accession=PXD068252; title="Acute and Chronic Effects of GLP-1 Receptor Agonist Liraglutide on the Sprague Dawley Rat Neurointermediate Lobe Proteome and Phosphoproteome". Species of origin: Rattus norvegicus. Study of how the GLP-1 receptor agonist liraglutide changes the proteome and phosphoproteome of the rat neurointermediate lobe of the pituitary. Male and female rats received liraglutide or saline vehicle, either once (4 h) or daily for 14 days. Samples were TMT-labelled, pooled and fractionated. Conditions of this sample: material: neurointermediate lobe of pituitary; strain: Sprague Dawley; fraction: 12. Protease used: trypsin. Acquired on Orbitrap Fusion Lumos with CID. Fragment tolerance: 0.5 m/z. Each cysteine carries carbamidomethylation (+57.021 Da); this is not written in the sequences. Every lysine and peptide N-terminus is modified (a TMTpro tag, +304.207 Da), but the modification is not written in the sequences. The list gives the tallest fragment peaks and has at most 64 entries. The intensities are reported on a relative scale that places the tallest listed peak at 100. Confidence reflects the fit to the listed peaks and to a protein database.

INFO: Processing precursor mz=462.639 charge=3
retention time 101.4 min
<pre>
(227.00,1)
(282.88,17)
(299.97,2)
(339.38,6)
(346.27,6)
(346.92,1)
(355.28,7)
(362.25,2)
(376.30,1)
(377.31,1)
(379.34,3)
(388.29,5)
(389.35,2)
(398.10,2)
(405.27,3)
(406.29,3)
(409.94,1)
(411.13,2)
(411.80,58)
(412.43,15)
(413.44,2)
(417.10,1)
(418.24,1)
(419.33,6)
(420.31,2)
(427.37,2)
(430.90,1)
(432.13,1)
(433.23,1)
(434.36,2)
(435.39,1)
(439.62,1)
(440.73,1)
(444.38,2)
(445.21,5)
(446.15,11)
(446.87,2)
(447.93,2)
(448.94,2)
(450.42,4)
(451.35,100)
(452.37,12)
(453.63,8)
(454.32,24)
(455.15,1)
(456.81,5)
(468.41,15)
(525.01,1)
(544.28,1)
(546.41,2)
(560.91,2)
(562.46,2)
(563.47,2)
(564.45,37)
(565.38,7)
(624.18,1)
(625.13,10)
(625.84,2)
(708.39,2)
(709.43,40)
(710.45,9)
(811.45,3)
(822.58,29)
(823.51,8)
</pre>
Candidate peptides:
1) GLSFLLK: 60%
2) GISFIIK: 40%
I/L variants: identical fragment masses.
Matched peaks, assuming the first:
y2++	282.88
y3++	339.38
b4++	355.28
b1	362.25
b5++	411.80
y1-NH3	434.36
y1	451.35
y1 isotope	452.37
b6++	468.41
b3	562.46
y2	564.45
y2 isotope	565.38
b4	709.43
b4 isotope	710.45
b5	822.58
b5 isotope	823.51